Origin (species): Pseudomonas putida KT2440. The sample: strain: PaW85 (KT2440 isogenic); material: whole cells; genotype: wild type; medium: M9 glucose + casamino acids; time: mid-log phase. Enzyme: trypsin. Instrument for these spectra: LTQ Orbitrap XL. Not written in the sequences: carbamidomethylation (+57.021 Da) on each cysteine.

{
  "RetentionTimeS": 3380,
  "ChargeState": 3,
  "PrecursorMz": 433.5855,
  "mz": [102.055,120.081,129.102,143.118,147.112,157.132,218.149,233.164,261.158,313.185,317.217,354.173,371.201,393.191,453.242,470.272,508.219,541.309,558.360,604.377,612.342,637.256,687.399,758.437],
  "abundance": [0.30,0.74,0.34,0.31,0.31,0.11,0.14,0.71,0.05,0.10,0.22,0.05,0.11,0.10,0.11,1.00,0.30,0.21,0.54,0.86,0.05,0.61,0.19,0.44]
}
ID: KAGNVAAEGAIAVK
Match probability: 0.99
Modifications: none
Elemental formula: C56H99N17O18
Error: -0.6 ppm
Backbone bonds with an ion: 7 of 13
Protein match: Elongation factor Ts (tsf, Q88MH9)
Protein positions: 52-65
Protein's organism: Pseudomonas putida
Neutral mass: 1297.735 Da
Residues whose order the peaks leave open: K1-N4, G9-I11, A12-V13
Explained peaks:
- 102.055: Imm-E
- 120.081: b3-H2O++
- 129.102: y1-H2O+
- 147.112: y1+
- 313.185: GAIA internal
- 317.217: y3+
- 354.173: b4-NH3+
- 371.201: b4+
- 453.242: b5-NH3+
- 470.272: b5+
- 541.309: b6+
- 558.360: y6+
- 612.342: b7+
- 687.399: y7+
- 758.437: y8+